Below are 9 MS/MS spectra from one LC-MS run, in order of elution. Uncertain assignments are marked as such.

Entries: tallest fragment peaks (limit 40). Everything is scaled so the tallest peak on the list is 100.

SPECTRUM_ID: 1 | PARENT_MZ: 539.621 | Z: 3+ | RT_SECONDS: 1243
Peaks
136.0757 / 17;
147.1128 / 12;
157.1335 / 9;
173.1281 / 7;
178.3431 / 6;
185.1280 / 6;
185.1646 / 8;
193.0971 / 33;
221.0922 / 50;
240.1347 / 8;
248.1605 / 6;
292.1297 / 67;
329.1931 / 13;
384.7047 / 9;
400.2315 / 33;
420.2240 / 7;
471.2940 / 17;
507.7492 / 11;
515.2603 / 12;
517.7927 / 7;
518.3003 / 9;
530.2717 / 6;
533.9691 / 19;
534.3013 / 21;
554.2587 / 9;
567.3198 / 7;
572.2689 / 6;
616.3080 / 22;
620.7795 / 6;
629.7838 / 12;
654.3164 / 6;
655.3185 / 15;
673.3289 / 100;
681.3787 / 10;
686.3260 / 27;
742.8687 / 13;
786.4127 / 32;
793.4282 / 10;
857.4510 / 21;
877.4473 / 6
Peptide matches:
  YVAAYSIAMPYIVR (prob. 0.60)
Matched peaks: 136.0757 -> imm Y; 655.3185 -> b6
Another precursor seems to contribute: GYALGTDAPGR [z=2] - 221.0922 -> b2; 292.1297 -> b3; 329.1931 -> y3; 400.2315 -> y4; 515.2603 -> y5; 616.3080 -> y6; 673.3289 -> y7; 786.4127 -> y8; 857.4510 -> y9

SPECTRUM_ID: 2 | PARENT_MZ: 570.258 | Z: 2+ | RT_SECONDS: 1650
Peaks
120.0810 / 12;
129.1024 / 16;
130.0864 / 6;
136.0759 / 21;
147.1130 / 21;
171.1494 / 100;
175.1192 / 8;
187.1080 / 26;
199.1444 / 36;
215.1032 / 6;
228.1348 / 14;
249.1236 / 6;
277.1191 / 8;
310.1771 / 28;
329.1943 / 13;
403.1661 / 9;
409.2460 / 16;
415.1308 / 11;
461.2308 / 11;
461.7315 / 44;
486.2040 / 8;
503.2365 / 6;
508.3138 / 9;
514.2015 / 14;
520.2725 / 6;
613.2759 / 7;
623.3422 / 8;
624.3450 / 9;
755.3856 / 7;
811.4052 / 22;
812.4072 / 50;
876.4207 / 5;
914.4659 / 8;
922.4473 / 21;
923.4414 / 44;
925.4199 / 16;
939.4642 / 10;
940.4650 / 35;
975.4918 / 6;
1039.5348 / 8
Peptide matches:
  DVSDNMIMSK (prob. 0.60)
Matched peaks: 129.1024 -> y1-H2O; 130.0864 -> y1-NH3; 147.1130 -> y1; 187.1080 -> a2; 215.1032 -> b2; 925.4199 -> y8
Another precursor seems to contribute: VVQGMDVVYK [z=2] - 199.1444 -> b2; 310.1771 -> y2; 409.2460 -> y3; 508.3138 -> y4; 623.3422 -> y5; 811.4052 -> y7; 939.4642 -> y8

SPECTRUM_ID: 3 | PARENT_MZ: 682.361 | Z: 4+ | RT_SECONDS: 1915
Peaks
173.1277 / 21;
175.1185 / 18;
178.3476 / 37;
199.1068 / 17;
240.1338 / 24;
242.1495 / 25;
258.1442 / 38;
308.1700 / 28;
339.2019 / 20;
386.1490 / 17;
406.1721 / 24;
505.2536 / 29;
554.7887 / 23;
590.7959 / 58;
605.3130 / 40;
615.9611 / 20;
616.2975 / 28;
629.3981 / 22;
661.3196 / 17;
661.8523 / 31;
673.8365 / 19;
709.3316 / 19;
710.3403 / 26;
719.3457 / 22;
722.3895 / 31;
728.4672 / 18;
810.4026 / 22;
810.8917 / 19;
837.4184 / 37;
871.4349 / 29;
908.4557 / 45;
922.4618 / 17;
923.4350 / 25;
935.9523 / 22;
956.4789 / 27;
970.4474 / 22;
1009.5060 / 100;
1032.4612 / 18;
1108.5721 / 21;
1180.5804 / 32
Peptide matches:
  LQEHEHIAGERDVLNEQVLQLQK (prob. 0.60)
Matched peaks: 242.1495 -> b2; 258.1442 -> y2-NH3; 629.3981 -> y5; 728.4672 -> y6; 871.4349 -> b15^2; 935.9523 -> b16^2

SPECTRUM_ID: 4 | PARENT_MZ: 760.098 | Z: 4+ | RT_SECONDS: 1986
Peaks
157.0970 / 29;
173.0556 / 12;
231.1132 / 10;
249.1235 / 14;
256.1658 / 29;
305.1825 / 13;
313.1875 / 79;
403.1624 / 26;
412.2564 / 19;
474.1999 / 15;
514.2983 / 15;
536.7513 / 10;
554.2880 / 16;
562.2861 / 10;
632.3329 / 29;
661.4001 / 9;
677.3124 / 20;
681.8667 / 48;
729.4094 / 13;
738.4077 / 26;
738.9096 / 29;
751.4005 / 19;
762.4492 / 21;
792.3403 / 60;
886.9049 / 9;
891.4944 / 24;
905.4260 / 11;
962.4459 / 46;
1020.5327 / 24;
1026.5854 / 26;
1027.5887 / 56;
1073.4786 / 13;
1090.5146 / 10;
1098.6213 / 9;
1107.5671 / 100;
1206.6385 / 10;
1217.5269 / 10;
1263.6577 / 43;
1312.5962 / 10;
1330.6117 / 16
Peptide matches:
  EFEAAHAGFEQLKTDDSAQGLDDEQSAK (prob. 0.90)
Calculated monoisotopic mass: 3036.3585 Da
Matched intensity: 25%
Matched peaks: 249.1235 -> a2; 305.1825 -> y3; 536.7513 -> y10-H2O^2; 562.2861 -> y5; 677.3124 -> y6; 792.3403 -> y7; 905.4260 -> y8; 962.4459 -> y9; 1073.4786 -> y10-NH3; 1090.5146 -> y10; 1217.5269 -> b11; 1312.5962 -> b12-H2O; 1330.6117 -> b12

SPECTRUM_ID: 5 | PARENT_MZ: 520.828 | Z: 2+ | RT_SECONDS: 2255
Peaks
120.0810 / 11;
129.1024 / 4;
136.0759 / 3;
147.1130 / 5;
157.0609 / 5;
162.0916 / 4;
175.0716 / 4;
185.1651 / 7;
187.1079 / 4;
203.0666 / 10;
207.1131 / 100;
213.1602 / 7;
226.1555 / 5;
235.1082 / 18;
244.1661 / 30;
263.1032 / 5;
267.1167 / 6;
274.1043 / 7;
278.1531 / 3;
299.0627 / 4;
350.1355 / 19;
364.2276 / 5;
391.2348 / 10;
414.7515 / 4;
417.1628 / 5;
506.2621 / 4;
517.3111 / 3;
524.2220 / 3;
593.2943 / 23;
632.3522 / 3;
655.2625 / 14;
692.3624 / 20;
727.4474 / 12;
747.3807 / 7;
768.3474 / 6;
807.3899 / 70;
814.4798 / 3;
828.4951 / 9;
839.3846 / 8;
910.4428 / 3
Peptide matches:
  LVTPLTLQR (prob. 0.90)
Calculated monoisotopic mass: 1039.6390 Da
Matched intensity: 10%
Matched peaks: 185.1651 -> a2; 213.1602 -> b2; 364.2276 -> y6^2; 414.7515 -> y7^2; 517.3111 -> y4; 727.4474 -> y6; 828.4951 -> y7
Another precursor seems to contribute: SFDVSDFPK [z=2] - 147.1130 -> y1; 235.1082 -> b2; 244.1661 -> y2; 350.1355 -> b3; 391.2348 -> y3; 506.2621 -> y4; 593.2943 -> y5; 692.3624 -> y6; 807.3899 -> y7

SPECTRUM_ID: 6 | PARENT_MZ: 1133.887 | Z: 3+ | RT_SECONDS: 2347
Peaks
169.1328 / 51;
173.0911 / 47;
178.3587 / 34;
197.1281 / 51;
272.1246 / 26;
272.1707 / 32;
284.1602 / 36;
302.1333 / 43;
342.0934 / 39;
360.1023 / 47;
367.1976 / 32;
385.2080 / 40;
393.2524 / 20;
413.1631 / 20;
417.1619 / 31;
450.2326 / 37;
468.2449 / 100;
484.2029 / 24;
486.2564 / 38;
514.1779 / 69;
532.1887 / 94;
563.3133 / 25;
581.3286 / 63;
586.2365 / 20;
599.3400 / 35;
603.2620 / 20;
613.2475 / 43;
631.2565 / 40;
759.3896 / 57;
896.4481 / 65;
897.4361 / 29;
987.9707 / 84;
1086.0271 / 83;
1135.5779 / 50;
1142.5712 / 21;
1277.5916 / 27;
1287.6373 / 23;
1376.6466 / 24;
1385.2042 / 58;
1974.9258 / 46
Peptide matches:
  TAEDDVPVSTTIPVPVSESVVEHDHPEEEKK (prob. 0.90)
Calculated monoisotopic mass: 3398.6365 Da
Matched intensity: 70%
Matched peaks: 169.1328 -> int(VP-CO); 173.0911 -> b2; 197.1281 -> int(VP); 284.1602 -> int(PVS); 302.1333 -> b3; 342.0934 -> int(EDD-H2O); 360.1023 -> int(EDD); 385.2080 -> int(PVST); 393.2524 -> int(PVPV); 417.1619 -> b4; 486.2564 -> int(PVSTT); 514.1779 -> b5-H2O; 532.1887 -> b5; 599.3400 -> int(PVSTTI); 603.2620 -> a6; 613.2475 -> b6-H2O; 631.2565 -> b6; 759.3896 -> y6; 896.4481 -> y7; 987.9707 -> y17^2; 1086.0271 -> y19^2; 1142.5712 -> y20^2; 1277.5916 -> y10; 1376.6466 -> y11; 1385.2042 -> y25^2; 1974.9258 -> y17

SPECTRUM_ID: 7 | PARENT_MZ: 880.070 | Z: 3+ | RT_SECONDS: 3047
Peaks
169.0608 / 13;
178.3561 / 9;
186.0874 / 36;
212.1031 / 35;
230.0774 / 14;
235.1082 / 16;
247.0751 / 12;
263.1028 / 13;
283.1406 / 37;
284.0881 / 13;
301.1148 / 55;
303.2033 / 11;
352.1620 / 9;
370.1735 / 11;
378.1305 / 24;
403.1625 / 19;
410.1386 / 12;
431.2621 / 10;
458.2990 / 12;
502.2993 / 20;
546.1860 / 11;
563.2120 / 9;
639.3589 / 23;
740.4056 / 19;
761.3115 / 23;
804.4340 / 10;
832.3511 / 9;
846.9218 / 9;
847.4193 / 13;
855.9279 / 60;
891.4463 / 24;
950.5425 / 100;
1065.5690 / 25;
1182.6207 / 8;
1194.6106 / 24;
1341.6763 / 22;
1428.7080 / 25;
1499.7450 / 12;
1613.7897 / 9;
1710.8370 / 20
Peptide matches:
  ANDFDMYAPNASFEDPLTHAQGVK (prob. 0.99)
Calculated monoisotopic mass: 2637.1806 Da
Matched intensity: 88%
Matched peaks: 169.0608 -> b2-NH3; 186.0874 -> b2; 212.1031 -> int(PN); 230.0774 -> int(ND); 235.1082 -> int(YA); 247.0751 -> int(DM); 263.1028 -> int(DF); 283.1406 -> int(APN); 284.0881 -> b3-NH3; 301.1148 -> b3; 303.2033 -> y3; 370.1735 -> int(PNAS); 378.1305 -> int(DFD); 410.1386 -> int(DMY); 431.2621 -> y4; 502.2993 -> y5; 546.1860 -> b5-NH3; 563.2120 -> b5; 639.3589 -> y6; 740.4056 -> y7; 846.9218 -> y16-H2O^2; 847.4193 -> y16-NH3^2; 855.9279 -> y16^2; 891.4463 -> y17^2; 950.5425 -> y9; 1065.5690 -> y10; 1194.6106 -> y11; 1341.6763 -> y12; 1428.7080 -> y13; 1499.7450 -> y14; 1613.7897 -> y15; 1710.8370 -> y16

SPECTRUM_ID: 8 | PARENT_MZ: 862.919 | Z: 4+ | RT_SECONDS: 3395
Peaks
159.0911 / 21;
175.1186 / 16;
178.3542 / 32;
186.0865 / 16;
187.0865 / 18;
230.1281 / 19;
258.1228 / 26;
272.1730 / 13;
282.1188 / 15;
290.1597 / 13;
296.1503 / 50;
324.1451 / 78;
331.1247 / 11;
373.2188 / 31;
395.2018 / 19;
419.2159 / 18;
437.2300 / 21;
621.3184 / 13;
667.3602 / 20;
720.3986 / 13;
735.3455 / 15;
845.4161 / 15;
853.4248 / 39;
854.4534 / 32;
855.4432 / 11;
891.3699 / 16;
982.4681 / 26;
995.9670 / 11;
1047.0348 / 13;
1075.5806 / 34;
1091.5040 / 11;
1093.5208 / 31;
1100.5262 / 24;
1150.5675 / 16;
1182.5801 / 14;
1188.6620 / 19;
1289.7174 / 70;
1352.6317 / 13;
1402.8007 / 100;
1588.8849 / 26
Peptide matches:
  AWGQSQDLTYLPVFHQTYMSLEGENGLHAR (prob. 0.60)
Matched peaks: 159.0911 -> imm W; 175.1186 -> y1; 230.1281 -> a2; 258.1228 -> b2; 331.1247 -> int(SQD); 667.3602 -> y6; 853.4248 -> y8; 982.4681 -> y9; 1093.5208 -> y19^2; 1182.5801 -> y11

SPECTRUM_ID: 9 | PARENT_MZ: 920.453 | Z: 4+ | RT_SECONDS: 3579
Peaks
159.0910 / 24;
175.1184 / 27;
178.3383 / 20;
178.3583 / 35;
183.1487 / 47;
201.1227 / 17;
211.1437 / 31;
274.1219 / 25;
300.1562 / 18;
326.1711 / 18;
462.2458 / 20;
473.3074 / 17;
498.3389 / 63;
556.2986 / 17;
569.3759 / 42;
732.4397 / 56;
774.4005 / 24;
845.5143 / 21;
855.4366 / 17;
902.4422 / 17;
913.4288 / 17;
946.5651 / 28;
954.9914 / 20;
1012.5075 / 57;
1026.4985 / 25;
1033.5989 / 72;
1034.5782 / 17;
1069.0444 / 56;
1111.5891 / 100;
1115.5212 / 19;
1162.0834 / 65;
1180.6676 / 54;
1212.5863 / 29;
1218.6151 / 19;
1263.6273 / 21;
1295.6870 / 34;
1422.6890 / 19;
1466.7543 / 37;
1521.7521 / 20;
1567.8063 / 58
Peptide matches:
  TALHDC[+57.0215]LETIDETLDELHETVEDLHLYPTKK (prob. 0.60)
Matched peaks: 473.3074 -> y4; 732.4397 -> y6-NH3; 855.4366 -> y14^2

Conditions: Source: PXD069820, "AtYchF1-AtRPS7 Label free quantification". Sampled organism(s): Arabidopsis thaliana. Experimental condition: material: whole seedlings; time: 11 days old. The proteins were cleaved with trypsin. The spectra come from Orbitrap Fusion Lumos, and fragmentation was by HCD.